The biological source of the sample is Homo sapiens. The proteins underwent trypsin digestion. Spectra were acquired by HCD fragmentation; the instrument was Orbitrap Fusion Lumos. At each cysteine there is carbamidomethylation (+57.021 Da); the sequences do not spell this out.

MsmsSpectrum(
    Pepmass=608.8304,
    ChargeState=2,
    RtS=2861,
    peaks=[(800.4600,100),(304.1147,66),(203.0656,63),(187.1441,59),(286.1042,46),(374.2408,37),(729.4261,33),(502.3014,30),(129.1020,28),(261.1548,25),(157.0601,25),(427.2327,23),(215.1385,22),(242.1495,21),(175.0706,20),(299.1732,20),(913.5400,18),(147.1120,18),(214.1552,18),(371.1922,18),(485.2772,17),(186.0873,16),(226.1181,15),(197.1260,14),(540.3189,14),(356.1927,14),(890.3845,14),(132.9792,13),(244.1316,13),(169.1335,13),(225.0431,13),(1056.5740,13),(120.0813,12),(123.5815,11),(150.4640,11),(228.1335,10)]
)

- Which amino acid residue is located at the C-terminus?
  Residue: lysine (K).

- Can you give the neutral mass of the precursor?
  1215.646 Da, i.e. (m/z − 1.00728) × 2.

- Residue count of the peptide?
  It contains 11 residues.

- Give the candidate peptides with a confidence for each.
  {"SDTIANIQLNK": "99%"}

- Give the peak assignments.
  y1-18 129.10, y1 147.11, a2 175.07, AN internal 186.09, TI-28 internal 187.14, TI-18 internal 197.13, b2 203.07, IQ-28 internal 214.16, TI internal 215.14, NI internal 228.13, IQ internal 242.15, y2-17 244.13, y2 261.15, b3-18 286.10, IAN internal 299.17, b3 304.11, NIQ internal 356.19, y3 374.24, y4-17 485.28, y4 502.30, y6 729.43, y7 800.46, y8 913.54